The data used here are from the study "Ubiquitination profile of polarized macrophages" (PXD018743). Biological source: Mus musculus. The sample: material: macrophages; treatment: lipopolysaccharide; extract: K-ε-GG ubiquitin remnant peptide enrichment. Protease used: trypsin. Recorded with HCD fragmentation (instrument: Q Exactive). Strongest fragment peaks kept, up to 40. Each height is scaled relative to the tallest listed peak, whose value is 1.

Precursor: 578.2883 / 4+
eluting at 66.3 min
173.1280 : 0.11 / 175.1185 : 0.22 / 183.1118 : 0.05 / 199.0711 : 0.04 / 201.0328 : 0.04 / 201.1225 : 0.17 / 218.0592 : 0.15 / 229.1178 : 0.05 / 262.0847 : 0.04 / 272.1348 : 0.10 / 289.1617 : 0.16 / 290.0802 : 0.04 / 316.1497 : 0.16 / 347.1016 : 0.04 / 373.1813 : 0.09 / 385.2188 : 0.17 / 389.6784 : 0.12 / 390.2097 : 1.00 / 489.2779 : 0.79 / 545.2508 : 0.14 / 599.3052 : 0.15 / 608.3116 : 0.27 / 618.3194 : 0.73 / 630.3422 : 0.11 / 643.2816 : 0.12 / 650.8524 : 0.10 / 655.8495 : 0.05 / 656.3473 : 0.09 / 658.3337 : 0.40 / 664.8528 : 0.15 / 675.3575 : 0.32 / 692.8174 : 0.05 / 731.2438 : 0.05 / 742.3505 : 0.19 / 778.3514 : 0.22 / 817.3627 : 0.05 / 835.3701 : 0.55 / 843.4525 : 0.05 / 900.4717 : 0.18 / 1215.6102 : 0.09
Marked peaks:
ion	m/z
y1 +R	175.1185
y2 +N	289.1617
y3 +T	390.2097
y4 +V	489.2779
y5 +E	618.3194
y6 +C(+57.02)	778.3514
y6++	389.6784
y7 +G	835.3701
b3 +RLD	385.2188
b4 +C(+57.02)	545.2508
b5 +L	658.3337
b6 +K(+114.04)	900.4717
b9 +SLD	1215.6102
b9++	608.3116
b10++ +L	664.8528
y2-NH3	272.1348
y3-NH3	373.1813
y7-H2O	817.3627
b9-H2O++	599.3052
b10-H2O++	655.8495
a5	630.3422
int(SL-CO)	173.1280
int(SL-H2O)	183.1118
int(SL)	201.1225
int(GC(+57.02))	218.0592
int(LD)	229.1178
int(C(+57.02)E-CO)	262.0847
int(C(+57.02)E)	290.0802
int(SLD)	316.1497
int(GC(+57.02)E)	347.1016
Rank 1: RLDC(+57.02)LK(+114.04)SLDLFGC(+57.02)EVTNR - 99%
Molecular formula: C96H160N30O32S2; Monoisotopic mass: 2309.1256 Da; Mass error: -0.7 ppm; Share of listed intensity explained: 86%; Backbone bonds with an ion: 13 of 17; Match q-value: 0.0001; Organism: Mus musculus; Order not shown by the fragments: R1-D3, S7-D9